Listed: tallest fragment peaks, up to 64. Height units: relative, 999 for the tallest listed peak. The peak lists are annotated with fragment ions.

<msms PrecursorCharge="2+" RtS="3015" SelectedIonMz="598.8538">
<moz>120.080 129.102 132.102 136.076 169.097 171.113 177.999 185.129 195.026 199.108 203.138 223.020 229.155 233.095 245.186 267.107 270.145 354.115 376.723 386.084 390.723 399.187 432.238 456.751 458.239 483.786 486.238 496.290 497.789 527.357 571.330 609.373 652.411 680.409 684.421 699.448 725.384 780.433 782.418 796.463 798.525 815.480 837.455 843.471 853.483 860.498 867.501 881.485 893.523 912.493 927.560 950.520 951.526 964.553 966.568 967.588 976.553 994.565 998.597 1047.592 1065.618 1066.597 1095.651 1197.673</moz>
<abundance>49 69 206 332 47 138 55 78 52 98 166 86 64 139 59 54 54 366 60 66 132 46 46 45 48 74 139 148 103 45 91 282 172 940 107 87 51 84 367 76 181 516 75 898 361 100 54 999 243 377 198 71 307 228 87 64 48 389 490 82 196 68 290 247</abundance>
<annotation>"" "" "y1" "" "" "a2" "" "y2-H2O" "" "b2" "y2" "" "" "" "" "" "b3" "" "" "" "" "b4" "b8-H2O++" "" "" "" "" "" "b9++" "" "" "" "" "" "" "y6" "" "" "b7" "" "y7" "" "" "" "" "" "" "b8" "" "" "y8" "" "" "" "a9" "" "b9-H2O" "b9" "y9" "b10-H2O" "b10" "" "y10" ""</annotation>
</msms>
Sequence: TPAEVRQVLAL (0.99)
Monoisotopic mass: 1195.6925 Da
Precursor error: +0.5 ppm
Share of listed intensity explained: 37%
Bond coverage: 9 of 10
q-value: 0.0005
Precursor neutral mass: 1195.693 Da

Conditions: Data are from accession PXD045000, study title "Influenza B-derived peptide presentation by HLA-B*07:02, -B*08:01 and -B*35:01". The sample comes from Homo sapiens. Sample conditions: strain: C1R.B*07:02; material: B-lymphoblastoid cells; genotype: transfected with HLA-B*07:02; treatment: uninfected; extract: HLA class I peptides immunopurified with W6/32 antibody; fraction: pool 3. A protease was not used on the sample before the peptides were measured. Measured on Q Exactive.